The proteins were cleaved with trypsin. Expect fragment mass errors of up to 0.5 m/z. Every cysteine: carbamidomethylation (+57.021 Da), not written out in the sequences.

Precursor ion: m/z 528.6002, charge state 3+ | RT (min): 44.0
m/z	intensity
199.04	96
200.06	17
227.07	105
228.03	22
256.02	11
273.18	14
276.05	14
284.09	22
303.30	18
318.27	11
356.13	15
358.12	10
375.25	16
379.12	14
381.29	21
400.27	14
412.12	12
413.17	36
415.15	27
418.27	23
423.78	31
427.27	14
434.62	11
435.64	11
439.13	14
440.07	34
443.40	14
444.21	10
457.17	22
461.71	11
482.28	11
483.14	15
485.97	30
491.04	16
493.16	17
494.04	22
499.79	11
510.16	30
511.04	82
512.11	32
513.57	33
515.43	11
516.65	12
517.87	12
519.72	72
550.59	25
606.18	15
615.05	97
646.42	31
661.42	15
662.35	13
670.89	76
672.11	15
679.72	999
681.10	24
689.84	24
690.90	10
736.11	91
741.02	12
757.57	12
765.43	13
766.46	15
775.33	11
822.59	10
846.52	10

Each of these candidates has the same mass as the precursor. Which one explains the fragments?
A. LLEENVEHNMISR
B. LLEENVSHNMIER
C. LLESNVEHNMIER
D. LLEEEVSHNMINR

Answer: A

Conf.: secure, 99%
Fragment ions:
ion	m/z
a(2)	199.04
b(2)	227.07
y(9)^2+	550.59
y(10)^2+	615.05
y(11)^2+	679.72
y(12)^2+	736.11